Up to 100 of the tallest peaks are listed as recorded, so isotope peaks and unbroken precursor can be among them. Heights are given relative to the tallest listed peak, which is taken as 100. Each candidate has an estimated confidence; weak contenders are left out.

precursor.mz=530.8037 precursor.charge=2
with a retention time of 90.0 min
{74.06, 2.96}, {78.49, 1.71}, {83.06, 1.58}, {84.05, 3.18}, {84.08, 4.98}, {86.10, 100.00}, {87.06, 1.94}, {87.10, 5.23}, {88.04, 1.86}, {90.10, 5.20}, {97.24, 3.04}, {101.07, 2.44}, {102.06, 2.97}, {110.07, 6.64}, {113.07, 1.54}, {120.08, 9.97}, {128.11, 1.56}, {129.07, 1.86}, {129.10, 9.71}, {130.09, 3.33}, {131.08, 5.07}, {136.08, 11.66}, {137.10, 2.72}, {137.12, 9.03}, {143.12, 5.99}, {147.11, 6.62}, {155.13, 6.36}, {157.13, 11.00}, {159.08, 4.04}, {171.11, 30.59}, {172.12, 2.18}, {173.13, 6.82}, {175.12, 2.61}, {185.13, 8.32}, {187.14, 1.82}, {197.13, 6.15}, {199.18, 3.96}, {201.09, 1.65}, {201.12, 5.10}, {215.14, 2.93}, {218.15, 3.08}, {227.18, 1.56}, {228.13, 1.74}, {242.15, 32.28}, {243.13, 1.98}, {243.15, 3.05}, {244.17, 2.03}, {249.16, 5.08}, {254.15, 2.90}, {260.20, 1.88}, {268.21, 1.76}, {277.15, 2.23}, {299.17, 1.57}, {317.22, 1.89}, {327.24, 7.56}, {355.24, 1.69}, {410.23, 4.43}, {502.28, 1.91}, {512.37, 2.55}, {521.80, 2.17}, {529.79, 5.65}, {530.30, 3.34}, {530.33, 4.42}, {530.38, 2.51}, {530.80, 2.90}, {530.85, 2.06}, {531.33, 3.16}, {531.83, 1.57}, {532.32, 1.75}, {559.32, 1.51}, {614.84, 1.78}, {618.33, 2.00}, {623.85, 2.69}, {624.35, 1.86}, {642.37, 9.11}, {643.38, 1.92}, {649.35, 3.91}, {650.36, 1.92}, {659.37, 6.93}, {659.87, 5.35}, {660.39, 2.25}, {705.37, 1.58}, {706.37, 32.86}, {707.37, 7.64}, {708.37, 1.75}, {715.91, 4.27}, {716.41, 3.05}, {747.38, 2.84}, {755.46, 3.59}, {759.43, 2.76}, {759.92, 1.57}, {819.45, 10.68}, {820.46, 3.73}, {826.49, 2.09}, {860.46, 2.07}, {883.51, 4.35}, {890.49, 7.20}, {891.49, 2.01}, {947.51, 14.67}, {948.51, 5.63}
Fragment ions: immonium L/I (86.10), immonium L/I+i (87.10), internal GA-CO (101.07), immonium F (120.08), internal GA (129.07), y1-H2O (137.12), a2 (143.12), y1 (155.13), internal AL-CO (157.13), b2 (171.11), b2+i (172.12), internal SL-CO (173.13), internal AL (185.13), internal SL (201.12), b3 (242.15), b3+i (243.15), y2 (268.21), internal GALG (299.17), y3 (355.24), y7^2 (410.23), y4 (502.28), parent-H2O^2 (521.80), parent^2 (530.80), a6 (531.33), b6 (559.32), y6-CH4SO (642.37), y6-CH4SO+i (643.38), y5 (649.35), y5+i (650.36), y7-CH4SO (755.46), y7 (819.45), y7+i (820.46), y8-CH4SO (826.49), y9-CH4SO (883.51), y8 (890.49), y8+i (891.49), y9 (947.51), y9+i (948.51)
Top hit: LGALGFM[Oxidation]SLK[Label:13C(6)15N(2)] [0.99]
Chemical formula: C42[13C]6H81N9[15N]2O13S | Precursor error: +4.8 ppm | Intensity explained: 58% | Bond coverage: 8 of 9 | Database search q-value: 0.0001

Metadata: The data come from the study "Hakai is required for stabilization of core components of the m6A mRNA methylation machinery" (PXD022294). The biological source of the sample is Drosophila melanogaster. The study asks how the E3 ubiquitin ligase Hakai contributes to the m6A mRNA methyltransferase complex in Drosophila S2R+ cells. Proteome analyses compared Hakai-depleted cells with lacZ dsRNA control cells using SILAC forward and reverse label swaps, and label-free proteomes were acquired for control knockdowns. Sample details: strain: S2R+; material: cells; silac mix: Hakai knockdown (heavy) vs lacZ control knockdown (light), forward. Cleaved with trypsin. MS/MS on Q Exactive Plus, fragmentation by HCD.